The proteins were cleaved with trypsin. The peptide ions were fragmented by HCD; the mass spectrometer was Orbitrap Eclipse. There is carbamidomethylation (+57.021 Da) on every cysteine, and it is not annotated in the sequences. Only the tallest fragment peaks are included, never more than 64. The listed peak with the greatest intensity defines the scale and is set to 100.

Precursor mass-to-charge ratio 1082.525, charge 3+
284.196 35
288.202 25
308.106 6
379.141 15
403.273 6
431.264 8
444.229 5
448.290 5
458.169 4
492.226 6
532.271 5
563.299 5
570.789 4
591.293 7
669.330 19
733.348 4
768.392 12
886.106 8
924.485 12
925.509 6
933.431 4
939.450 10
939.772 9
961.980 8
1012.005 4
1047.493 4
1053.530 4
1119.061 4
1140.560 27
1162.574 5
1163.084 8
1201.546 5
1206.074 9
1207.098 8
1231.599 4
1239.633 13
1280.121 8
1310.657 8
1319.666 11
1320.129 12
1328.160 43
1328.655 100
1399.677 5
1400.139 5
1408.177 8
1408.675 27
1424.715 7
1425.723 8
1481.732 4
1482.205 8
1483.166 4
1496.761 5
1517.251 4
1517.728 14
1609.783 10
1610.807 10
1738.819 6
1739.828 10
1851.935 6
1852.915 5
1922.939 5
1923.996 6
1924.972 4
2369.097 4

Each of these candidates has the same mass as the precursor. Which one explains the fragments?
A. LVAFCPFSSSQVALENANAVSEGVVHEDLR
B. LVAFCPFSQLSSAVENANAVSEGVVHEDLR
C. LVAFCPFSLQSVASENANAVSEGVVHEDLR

A: LVAFCPFSSSQVALENANAVSEGVVHEDLR. How many b and y ions does each candidate match? 26 for A, 23 for B and 22 for C.

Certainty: 90%
Annotated peaks:
| m/z | ion |
|---|---|
| 284.196 | b3 |
| 288.202 | y2 |
| 308.106 | internal FC |
| 379.141 | internal AFC |
| 403.273 | a4 |
| 431.264 | b4 |
| 532.271 | y4 |
| 563.299 | a5 |
| 570.789 | y10^2 |
| 591.293 | b5 |
| 669.330 | y5 |
| 768.392 | y6 |
| 924.485 | y8 |
| 961.980 | y18^2 |
| 1053.530 | y9 |
| 1119.061 | y21^2 |
| 1140.560 | y10 |
| 1162.574 | y22^2 |
| 1163.084 | y22^2 isotope |
| 1206.074 | y23^2 |
| 1239.633 | y11 |
| 1310.657 | y12 |
| 1319.666 | y25-NH3^2 |
| 1328.160 | y25^2 |
| 1328.655 | y25^2 isotope |
| 1399.677 | y26-NH3^2 |
| 1408.177 | y26^2 |
| 1424.715 | y13 |
| 1425.723 | y13 isotope |
| 1481.732 | y27^2 |
| 1517.251 | y28^2 |
| 1609.783 | y15 |
| 1738.819 | y16 |
| 1739.828 | y16 isotope |
| 1851.935 | y17 |
| 1922.939 | y18 |